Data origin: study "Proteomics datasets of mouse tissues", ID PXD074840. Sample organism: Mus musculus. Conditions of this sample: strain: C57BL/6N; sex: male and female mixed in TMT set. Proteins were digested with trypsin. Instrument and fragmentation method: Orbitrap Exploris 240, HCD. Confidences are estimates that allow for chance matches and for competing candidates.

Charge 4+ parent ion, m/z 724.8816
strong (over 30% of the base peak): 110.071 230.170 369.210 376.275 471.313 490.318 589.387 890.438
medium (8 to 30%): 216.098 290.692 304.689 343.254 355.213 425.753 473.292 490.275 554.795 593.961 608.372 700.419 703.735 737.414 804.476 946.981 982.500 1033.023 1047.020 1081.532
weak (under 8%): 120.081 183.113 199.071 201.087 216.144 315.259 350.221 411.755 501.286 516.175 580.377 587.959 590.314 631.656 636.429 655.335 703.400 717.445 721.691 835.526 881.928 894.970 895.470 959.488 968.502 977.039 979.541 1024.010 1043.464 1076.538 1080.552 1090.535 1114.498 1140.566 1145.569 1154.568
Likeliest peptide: [+229.1629]-IQHELEEAEERADIAESQVNK[+229.1629] (prob. 50%); else [+229.1629]-LQHELEEAEERADIAESQVNK[+229.1629] (prob. 50%)
The sequence fits with Ile and with Leu.
Observed mass: 2895.497 Da
Ions assigned (best match): 490.318 (y2), 369.210 (b4^2), 589.387 (y3), 890.438 (b13^2), 471.313 (b2), 230.170 (cleaved tag), 110.071 (H immonium), 376.275 (y1), 304.689 (b3^2), 1047.020 (b16^2), 982.500 (b15^2), 608.372 (b3), 425.753 (b5^2), 946.981 (b14^2), 1081.532 (b17-H2O^2), 593.961 (b13^3), 490.275 (b6^2), 737.414 (b4), 343.254 (b1), 216.098 (internal SQ), 473.292 (y2-NH3), 554.795 (b7^2), 700.419 (y4-NH3), 804.476 (y5), 1154.568 (b18^2), 1090.535 (b17^2), 717.445 (y4), 1024.010 (y16^2), 895.470 (y14^2+i), 655.335 (b15^3), 959.488 (y15^2), 1080.552 (y17^2), 881.928 (b13-NH3^2), 315.259 (a1), 631.656 (b14^3), 580.377 (a3), 590.314 (b8^2), 201.087 (internal EA), 894.970 (y14^2), 979.541 (b6), 1145.569 (b18-H2O^2)